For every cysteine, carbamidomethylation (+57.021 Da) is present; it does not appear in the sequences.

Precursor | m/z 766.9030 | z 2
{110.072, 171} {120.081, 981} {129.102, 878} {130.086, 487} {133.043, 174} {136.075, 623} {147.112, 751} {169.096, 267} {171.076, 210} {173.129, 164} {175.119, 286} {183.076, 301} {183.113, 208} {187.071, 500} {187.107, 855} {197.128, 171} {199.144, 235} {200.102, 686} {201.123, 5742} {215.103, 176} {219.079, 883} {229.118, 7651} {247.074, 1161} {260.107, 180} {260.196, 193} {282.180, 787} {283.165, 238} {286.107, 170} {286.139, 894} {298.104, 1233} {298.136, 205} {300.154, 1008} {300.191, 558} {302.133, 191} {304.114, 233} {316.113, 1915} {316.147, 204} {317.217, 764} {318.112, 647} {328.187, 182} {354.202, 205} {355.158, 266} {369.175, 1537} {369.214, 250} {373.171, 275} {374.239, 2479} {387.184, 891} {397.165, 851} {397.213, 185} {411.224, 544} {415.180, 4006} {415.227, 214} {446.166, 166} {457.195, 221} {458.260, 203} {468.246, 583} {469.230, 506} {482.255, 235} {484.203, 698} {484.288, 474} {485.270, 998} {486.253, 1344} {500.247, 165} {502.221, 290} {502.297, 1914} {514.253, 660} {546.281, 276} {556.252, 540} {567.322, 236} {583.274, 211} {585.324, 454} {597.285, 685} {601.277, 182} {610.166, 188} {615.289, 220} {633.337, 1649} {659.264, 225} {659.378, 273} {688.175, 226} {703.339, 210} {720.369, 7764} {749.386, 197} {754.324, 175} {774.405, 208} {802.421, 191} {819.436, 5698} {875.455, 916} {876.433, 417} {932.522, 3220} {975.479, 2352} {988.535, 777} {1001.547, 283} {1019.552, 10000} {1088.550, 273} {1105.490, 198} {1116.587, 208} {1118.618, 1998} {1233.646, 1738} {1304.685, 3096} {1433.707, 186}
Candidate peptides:
1) VEADVSLVSMQGGLK: 99%
Modified residues: none | Formula: C65H113N17O23S | Bond coverage: 13 of 14 | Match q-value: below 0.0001
Assigned peaks: 147.112 [y1]; 260.196 [y2]; 317.217 [y3]; 374.239 [y4]; 502.297 [y5]; 633.337 [y6]; 720.369 [y7]; 819.436 [y8]; 932.522 [y9]; 1019.552 [y10]; 1118.618 [y11]; 1233.646 [y12]; 1304.685 [y13]; 229.118 [b2]; 300.154 [b3]; 415.180 [b4]; 514.253 [b5]; 601.277 [b6]; 129.102 [y1-H2O]; 130.086 [y1-NH3]; 300.191 [y3-NH3]; 485.270 [y5-NH3]; 703.339 [y7-NH3]; 1001.547 [y10-H2O]; 583.274 [b6-H2O]; 201.123 [a2]; 387.184 [a4]; 486.253 [a5]; 169.096 [int VS-H2O]; 187.071 [int AD]; 187.107 [int VS]; 215.103 [int DV]; 219.079 [int SM]; 260.107 [int MQ]; 286.139 [int ADV]; 298.104 [int EAD-H2O]; 302.133 [int DVS]; 316.113 [int EAD]; 373.171 [int ADVS]
Probably co-isolated: SDTLQITDLGVSGAR, charge 2, m/z 766.90; its peaks: 175.119 [y1]; 304.114 [b3]; 659.378 [y7]; 774.405 [y8]; 875.455 [y9]; 988.535 [y10]

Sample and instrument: Organisms in this study: Macaca mulatta and Rattus norvegicus. Recorded for this sample: material: dorsolateral prefrontal cortex; time: 28.6 years of age; age group: aged; extract: heat-stable fraction, total lysate (unenriched). The protein sample was treated with trypsin for digestion. Analysis was carried out on Q Exactive.